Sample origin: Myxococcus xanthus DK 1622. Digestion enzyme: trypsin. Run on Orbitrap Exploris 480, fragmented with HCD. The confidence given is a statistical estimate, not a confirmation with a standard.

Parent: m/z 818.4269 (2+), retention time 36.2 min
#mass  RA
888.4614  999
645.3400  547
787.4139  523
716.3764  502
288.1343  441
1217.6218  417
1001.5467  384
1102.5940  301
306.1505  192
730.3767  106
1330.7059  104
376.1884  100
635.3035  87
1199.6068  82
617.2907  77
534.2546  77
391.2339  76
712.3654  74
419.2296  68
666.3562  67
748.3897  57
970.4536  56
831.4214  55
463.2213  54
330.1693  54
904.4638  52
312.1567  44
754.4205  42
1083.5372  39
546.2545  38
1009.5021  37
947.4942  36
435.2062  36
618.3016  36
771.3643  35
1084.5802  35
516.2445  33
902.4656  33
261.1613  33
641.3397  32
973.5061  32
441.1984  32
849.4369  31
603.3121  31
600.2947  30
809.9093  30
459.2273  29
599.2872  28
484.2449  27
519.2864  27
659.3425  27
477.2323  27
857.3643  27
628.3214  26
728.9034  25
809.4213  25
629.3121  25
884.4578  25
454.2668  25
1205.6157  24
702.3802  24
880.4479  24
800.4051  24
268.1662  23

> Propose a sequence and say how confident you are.
ASFLDTLTAAPIEMR
Estimated confidence: firm, 99%

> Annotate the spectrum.
m/z 261.1613: internal-FL
m/z 288.1343: b3-H2O
m/z 312.1567: internal-LDT-H2O
m/z 330.1693: internal-LDT
m/z 376.1884: internal-FLD
m/z 391.2339: a4
m/z 419.2296: b4
m/z 435.2062: y3
m/z 463.2213: internal-SFLD
m/z 477.2323: internal-FLDT
m/z 516.2445: b5-H2O
m/z 534.2546: b5
m/z 617.2907: b6-H2O
m/z 635.3035: b6
m/z 645.3400: y5
m/z 716.3764: y6
m/z 730.3767: b7-H2O
m/z 748.3897: b7
m/z 787.4139: y7
m/z 809.4213: precursor-H2O^2+
m/z 809.9093: precursor-NH3^2+
m/z 831.4214: b8-H2O
m/z 849.4369: b8
m/z 888.4614: y8
m/z 902.4656: b9-H2O
m/z 973.5061: b10-H2O
m/z 1001.5467: y9
m/z 1084.5802: y10-H2O
m/z 1102.5940: y10
m/z 1199.6068: y11-H2O
m/z 1217.6218: y11

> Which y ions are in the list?
y3, y5, y6, y7, y8, y9, y10 and y11.